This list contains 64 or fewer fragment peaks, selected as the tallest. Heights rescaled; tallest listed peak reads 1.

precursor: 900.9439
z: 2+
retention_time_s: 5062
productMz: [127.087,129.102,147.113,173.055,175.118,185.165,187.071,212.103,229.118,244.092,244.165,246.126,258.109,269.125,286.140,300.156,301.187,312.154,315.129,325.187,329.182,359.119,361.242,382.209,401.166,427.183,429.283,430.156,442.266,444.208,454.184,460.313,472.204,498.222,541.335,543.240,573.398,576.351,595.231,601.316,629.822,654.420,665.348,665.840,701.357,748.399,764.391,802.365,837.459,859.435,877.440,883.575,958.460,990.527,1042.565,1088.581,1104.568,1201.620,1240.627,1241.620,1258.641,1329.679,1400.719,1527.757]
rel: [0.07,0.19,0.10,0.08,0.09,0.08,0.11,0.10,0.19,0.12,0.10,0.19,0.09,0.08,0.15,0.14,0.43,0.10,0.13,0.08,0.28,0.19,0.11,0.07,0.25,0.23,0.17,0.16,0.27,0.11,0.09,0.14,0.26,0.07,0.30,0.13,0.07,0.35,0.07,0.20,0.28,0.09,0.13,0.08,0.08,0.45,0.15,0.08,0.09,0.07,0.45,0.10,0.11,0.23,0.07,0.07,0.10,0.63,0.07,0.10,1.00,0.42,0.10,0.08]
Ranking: {"GDLDAAGPNLEGDFKGPK": "99%"}
Modified residues: none; Elemental formula: C78H121N21O28; Precursor error: +2.4 ppm; Measured neutral mass: 1799.873 Da; Order taken from the database: G1-D2, G12-D13
Labelled peaks: [(129.10, "y1-H2O"), (147.11, "y1"), (173.06, "b2"), (187.07, "internal-DA"), (212.10, "internal-PN"), (229.12, "internal-DL"), (244.17, "y2"), (258.11, "internal-DAA"), (269.13, "internal-GPN"), (286.14, "b3"), (300.16, "internal-LDA"), (301.19, "y3"), (315.13, "internal-DAAG"), (325.19, "internal-PNL"), (382.21, "internal-GPNL"), (401.17, "b4"), (429.28, "y4"), (444.21, "a5"), (472.20, "b5"), (543.24, "b6"), (576.35, "y5"), (601.32, "y11++"), (629.82, "y12++"), (665.35, "y13++"), (748.40, "y7"), (859.44, "y8-H2O"), (877.44, "y8"), (990.53, "y9"), (1104.57, "y10"), (1201.62, "y11"), (1240.63, "y12-H2O"), (1241.62, "y12-NH3"), (1258.64, "y12"), (1329.68, "y13"), (1400.72, "y14")]

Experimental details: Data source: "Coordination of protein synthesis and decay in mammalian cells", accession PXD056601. The sample comes from Mus musculus. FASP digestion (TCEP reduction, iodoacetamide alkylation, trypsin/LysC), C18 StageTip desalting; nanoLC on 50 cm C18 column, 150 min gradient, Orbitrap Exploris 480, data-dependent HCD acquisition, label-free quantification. Proteins were cut into peptides with trypsin. Acquired on Orbitrap Exploris 480 with HCD.